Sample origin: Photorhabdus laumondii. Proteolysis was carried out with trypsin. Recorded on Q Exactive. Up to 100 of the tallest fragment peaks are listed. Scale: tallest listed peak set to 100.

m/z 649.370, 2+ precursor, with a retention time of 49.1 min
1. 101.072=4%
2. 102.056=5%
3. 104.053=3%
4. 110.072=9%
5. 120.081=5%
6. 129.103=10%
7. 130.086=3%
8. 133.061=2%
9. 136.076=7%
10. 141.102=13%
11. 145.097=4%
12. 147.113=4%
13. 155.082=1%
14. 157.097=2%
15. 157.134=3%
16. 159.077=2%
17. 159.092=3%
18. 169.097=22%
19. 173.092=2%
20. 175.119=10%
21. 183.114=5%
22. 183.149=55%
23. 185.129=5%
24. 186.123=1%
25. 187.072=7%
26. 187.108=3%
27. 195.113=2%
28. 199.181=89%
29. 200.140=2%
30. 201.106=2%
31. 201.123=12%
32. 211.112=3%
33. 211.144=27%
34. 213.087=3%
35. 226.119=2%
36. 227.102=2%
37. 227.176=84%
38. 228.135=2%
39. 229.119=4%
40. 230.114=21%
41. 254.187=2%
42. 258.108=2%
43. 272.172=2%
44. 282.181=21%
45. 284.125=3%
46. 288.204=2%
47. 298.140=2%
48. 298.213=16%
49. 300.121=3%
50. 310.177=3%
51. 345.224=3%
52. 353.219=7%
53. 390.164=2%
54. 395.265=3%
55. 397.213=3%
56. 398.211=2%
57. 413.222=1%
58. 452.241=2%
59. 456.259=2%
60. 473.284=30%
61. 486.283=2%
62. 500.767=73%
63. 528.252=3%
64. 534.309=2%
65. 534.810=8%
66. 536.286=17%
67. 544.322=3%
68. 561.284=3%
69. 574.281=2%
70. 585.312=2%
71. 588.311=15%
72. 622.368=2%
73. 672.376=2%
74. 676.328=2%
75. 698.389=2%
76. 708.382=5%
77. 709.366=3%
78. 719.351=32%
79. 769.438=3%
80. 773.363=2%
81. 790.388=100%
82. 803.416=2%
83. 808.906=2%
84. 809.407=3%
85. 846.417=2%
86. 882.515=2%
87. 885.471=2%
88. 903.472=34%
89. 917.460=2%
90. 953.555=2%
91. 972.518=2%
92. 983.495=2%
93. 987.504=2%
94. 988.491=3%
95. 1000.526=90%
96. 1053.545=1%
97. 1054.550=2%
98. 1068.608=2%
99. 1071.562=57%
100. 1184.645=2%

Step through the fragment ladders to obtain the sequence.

The uncharged mass of the precursor at m/z 649.370 (2+) is 1296.725 Da.

y-ion ladder, read starting at the C-terminus, from H2O plus a proton (19.018):
y1 175.119: +156.101 = R
y2 288.204: +113.085 = L/I
y3 345.224: +57.020 = G
y4 473.284: +128.060 = Q
y5 588.311: +115.027 = D
y6 719.351: +131.040 = M
y7 790.388: +71.037 = A
y8 903.472: +113.084 = L/I
y9 1000.526: +97.054 = P
y10 1071.562: +71.036 = A
y11 1184.645: +113.083 = L/I
From the last y ion to the intact peptide (MH+): 113.09 = L/I

b ladder as read from the N-terminus, with a proton (1.007) as the base:
b2 227.176: +226.169 = possibly L/I + L/I
b3 298.213: +71.037 = A
b4 395.265: +97.052 = P

For the matched peptide, LIAPIAMDQGLR, the calculated mass is 1296.722 Da. Caveat: nothing in these steps tells L from I.

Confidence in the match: 99%
Assigned peaks: 790.388: y7, 1000.526: y9, 199.181: a2, 227.176: b2, 500.767: y9++, 1071.562: y10, 183.149: int. PI-CO, 903.472: y8, 719.351: y6, 473.284: y4, 211.144: int. PI, 169.097: int. AP, 282.181: int. IAP, 536.286: y10++, 298.213: b3, 588.311: y5, 141.102: int. AP-CO, 175.119: y1, 353.219: int. APIA, 185.129: int. IA, 101.072: Q immonium, 157.134: int. IA-CO, 528.252: int. PIAMD, 104.053: M immonium, 345.224: y3, 395.265: b4, 456.259: y4-NH3, 1184.645: y11, 452.241: y8++, 983.495: y9-NH3, 773.363: y7-NH3, 288.204: y2, 885.471: y8-H2O, 1054.550: y10-H2O 13C, 1053.545: y10-H2O, 413.222: int. PIAM